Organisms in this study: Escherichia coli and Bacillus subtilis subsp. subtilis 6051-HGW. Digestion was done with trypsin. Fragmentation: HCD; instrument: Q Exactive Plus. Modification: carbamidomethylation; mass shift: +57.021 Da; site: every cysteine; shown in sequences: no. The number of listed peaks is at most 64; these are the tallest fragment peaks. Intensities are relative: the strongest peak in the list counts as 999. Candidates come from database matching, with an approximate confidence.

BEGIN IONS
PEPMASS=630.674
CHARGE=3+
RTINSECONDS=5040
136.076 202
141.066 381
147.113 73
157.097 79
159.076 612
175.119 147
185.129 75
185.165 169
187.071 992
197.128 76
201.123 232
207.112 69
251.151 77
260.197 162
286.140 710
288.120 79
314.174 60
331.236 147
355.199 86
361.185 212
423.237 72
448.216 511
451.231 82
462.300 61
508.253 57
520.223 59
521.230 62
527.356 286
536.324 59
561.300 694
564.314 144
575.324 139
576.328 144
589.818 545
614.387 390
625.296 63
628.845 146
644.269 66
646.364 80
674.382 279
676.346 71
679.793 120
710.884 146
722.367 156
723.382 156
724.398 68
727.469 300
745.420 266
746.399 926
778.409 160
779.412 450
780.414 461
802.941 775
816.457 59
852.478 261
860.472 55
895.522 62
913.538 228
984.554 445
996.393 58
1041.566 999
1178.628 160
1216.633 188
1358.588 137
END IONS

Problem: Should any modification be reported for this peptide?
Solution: No, there is none to report.

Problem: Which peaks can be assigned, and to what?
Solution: 175.12: y1 +R; 361.19: y3 +GE; 448.22: y4 +S; 561.30: y5 +L; 674.38: y6 +L; 745.42: y7 +A; 816.46: y8 +A; 984.55: y10 +PA; 1041.57: y11 +G; 1178.63: y12 +H; 589.82: y12 2+; 646.36: y13 2+ +L; 710.88: y14 2+ +E; 746.40: y15 2+ +A; 802.94: y16 2+ +I; 852.48: y17 2+ +V; 187.07: b2 +GE; 286.14: b3 +V; 1216.63: b13; 159.08: a2; 185.13: internal-IA; 201.12: internal-LS; 251.15: internal-LH; 451.23: internal-AELH

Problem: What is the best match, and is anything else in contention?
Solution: GEVIAELHGPAAALLSGER
Chance of being right: 99%
Other contenders: none
Further peaks fit a co-eluting peptide: VGAQNMHFEESGAFTGEISPVALK/4 at m/z 630.56, with 147.11: y1; 157.10: b2; 260.20: y2; 331.24: y3; 527.36: y5; 614.39: y6; 727.47: y7; 913.54: y9; 1358.59: b13